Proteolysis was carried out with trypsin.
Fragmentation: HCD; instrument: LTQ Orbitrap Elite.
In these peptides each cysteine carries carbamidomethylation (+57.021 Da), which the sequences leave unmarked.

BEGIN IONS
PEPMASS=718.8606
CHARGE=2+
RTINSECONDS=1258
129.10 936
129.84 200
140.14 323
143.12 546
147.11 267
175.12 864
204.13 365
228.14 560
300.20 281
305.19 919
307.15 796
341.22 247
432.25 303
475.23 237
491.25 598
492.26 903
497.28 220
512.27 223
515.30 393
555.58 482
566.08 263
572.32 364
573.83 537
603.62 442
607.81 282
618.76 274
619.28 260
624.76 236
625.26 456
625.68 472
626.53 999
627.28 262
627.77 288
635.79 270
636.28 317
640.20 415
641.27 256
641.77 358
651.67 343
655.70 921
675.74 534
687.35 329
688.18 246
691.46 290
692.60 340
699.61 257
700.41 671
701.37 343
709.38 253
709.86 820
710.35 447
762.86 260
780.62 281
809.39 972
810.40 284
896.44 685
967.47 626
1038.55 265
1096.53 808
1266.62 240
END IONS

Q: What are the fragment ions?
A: a2 (143.12); y1 (175.12); b3 (228.14); b4 (341.22); y9-H2O^2 (475.23); y4 (512.27); precursor-H2O^2 (709.86); precursor-NH3^2 (710.35); y7 (809.39); y8 (896.44); y9 (967.47); y10 (1096.53); y12 (1266.62)

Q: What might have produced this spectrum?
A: GIGIEASPAEHAER
Confidence: 99%

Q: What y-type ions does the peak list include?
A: y1, y4, y7, y8, y9, y10 and y12.

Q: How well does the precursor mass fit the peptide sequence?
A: Using the theoretical m/z of 718.8601, one obtains an error of +0.8 ppm.